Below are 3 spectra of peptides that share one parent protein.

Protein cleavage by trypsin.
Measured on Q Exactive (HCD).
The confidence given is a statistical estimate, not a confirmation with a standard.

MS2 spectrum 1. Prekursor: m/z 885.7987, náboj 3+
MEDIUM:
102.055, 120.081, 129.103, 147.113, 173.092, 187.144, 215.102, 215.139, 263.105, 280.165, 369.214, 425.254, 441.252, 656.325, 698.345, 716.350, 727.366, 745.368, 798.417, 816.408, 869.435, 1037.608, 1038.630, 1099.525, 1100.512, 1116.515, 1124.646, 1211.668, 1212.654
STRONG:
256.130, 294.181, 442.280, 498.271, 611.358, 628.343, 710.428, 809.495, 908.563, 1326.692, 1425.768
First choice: ATTLTDAAAAETLVDSSEVVVIGFFK
How sure: almost certain, 99%
Peak identities:
- y4, 498.271
- y12, 1326.692
- y7, 809.495
- y5, 611.358
- y6, 710.428
- b3-H2O, 256.130
- y8, 908.563
- y13, 1425.768
- y2, 294.181
- immonium F, 120.081
- y9, 1037.608
- y11, 1211.668
- y1, 147.113
- y3, 441.252
- b9, 816.408
- y10, 1124.646
- b8, 745.368
- b12-H2O, 1099.525
- b8-H2O, 727.366
- b4-H2O, 369.214
- internal-TL, 215.139
- b7-H2O, 656.325
- internal-TL-CO, 187.144
- internal-VD, 215.102
- b2, 173.092
- y1-H2O, 129.103
- b10-H2O, 869.435
- immonium E, 102.055

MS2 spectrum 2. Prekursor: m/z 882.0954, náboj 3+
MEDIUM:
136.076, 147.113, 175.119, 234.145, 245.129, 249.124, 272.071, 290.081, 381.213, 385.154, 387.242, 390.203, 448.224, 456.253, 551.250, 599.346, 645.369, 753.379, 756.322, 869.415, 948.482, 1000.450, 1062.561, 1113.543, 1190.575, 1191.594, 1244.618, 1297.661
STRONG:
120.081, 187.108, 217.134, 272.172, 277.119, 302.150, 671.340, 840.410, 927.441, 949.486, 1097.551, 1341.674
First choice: EFLLAAESVDDIPFGISSSADVFSK
How sure: highly likely, 90%
Peak identities:
- y9, 927.441
- internal-SV, 187.108
- y13, 1341.674
- internal-PFG, 302.150
- y13^2, 671.340
- internal-PF-CO, 217.134
- immonium F, 120.081
- y11, 1097.551
- y8, 840.410
- b2, 277.119
- internal-PF, 245.129
- y3, 381.213
- b3, 390.203
- y1, 147.113
- y7, 753.379
- y2, 234.145
- y12, 1244.618
- a2, 249.124

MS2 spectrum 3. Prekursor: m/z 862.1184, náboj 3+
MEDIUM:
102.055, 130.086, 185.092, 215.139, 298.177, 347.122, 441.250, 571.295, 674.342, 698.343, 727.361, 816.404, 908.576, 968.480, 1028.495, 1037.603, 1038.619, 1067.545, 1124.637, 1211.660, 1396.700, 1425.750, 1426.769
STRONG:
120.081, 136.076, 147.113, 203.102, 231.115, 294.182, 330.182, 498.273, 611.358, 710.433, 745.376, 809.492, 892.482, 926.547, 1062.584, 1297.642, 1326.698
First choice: TTLTDAAAAETLVDSSEVVVIGFFK
How sure: almost certain, 99%
Peak identities:
- y4, 498.273
- y12, 1326.698
- immonium F, 120.081
- y5, 611.358
- y7, 809.492
- y6, 710.433
- b2, 203.102
- y1, 147.113
- y2, 294.182
- b8, 745.376
- b3-H2O, 298.177
- y8, 908.576
- y10, 1124.637
- internal-TL, 215.139
- y1-NH3, 130.086
- y3, 441.250
- y9, 1037.603
- b8-H2O, 727.361
- b11-H2O, 1028.495
- y13, 1425.750
- y11, 1211.660
- b9, 816.404
- b2-H2O, 185.092
- immonium E, 102.055
- b7, 674.342

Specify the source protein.
Protein disulfide-isomerase (P4HB, P09102, Gallus gallus).

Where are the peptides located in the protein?
ATTLTDAAAAETLVDSSEVVVIGFFK (142-167), TTLTDAAAAETLVDSSEVVVIGFFK (143-167), EFLLAAESVDDIPFGISSSADVFSK (176-200).

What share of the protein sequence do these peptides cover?
51/515 residues (10%).